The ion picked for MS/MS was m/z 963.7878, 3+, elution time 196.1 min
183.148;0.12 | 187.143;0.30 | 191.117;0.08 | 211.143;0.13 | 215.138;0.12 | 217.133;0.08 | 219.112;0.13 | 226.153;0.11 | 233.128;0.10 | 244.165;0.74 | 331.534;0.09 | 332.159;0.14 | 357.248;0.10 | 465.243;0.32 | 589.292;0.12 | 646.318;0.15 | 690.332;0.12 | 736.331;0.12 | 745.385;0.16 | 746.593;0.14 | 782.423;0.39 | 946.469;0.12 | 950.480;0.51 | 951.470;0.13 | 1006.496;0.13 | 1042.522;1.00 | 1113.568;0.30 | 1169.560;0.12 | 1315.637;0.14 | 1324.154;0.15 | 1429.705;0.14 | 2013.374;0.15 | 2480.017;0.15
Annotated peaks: 187.143 a2 | 215.138 b2 | 226.153 y2-H2O | 244.165 y2 | 357.248 y3 | 646.318 y5 | 745.385 y6 | 950.480 b8 | 1006.496 y8 | 1169.560 y9
Assignment: TISPWHDIPLEAGDGMYNFVC(+57.02)EIPK - fairly high
PTMs: carbamidomethylation on C21; Molecular formula: C131H193N31O39S2; Theoretical neutral mass: 2888.3513 Da; Mass error: -3.4 ppm; Explained intensity: 36%; Cleavages seen: 8 of 24; Residues the ladder does not order: T1-I2, S3-I8, P9-M16, N18-F19, C21-E22, P24-K25

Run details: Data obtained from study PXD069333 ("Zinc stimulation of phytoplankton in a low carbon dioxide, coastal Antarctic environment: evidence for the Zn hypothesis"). The sample: organism: marine phytoplankton community (marine metagenome); material: seawater particulate biomass on GFF filter; setting: coastal Antarctic surface ocean, shipboard incubation. The peptides come from proteins digested with trypsin. Acquisition was done on Orbitrap Fusion.